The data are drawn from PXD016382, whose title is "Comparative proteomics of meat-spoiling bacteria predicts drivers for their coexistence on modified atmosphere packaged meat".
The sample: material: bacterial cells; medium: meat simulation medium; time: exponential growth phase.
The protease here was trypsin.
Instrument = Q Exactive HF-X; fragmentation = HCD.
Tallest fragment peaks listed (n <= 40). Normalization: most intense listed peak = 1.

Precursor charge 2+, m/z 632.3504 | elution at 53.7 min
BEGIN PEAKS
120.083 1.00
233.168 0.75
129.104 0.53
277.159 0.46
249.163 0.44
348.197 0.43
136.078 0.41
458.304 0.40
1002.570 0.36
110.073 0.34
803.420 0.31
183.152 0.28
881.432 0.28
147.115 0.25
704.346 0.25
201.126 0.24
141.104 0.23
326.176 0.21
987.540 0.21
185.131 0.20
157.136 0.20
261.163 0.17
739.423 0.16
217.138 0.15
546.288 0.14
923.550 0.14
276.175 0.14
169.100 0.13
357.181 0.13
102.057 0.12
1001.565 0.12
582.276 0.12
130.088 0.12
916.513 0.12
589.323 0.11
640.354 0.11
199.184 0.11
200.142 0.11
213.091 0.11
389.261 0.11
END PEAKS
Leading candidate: YLAIVDLGM[Oxidation]PR
Confidence in the match: very strong
Other possibilities: none
Modifications: oxidation on M9 | Elemental formula: C57H94N14O16S | Error: +13.4 ppm | Bond coverage: 5 of 10 | Protein: Glutamyl-tRNA reductase (hemA, A0A1D2KTM0) | Observed mass: 1262.686 Da | Order not fixed by the main ion series: Y1-L2, L7-R11
Assignments:
BEGIN PEAKS
120.083 1.00 [?]
233.168 0.75 [?]
129.104 0.53 [?]
277.159 0.46 [b2]
249.163 0.44 [a2]
348.197 0.43 [b3]
136.078 0.41 [imm. Y]
458.304 0.40 [?]
1002.570 0.36 [?]
110.073 0.34 [?]
803.420 0.31 [y7]
183.152 0.28 [?]
881.432 0.28 [?]
147.115 0.25 [?]
704.346 0.25 [y6]
201.126 0.24 [?]
141.104 0.23 [?]
326.176 0.21 [?]
987.540 0.21 [y9]
185.131 0.20 [?]
157.136 0.20 [?]
261.163 0.17 [?]
739.423 0.16 [y7-CH4SO]
217.138 0.15 [?]
546.288 0.14 [?]
923.550 0.14 [y9-CH4SO]
276.175 0.14 [?]
169.100 0.13 [?]
357.181 0.13 [?]
102.057 0.12 [?]
1001.565 0.12 [?]
582.276 0.12 [?]
130.088 0.12 [?]
916.513 0.12 [y8]
589.323 0.11 [y5]
640.354 0.11 [y6-CH4SO]
199.184 0.11 [?]
200.142 0.11 [?]
213.091 0.11 [?]
389.261 0.11 [?]
END PEAKS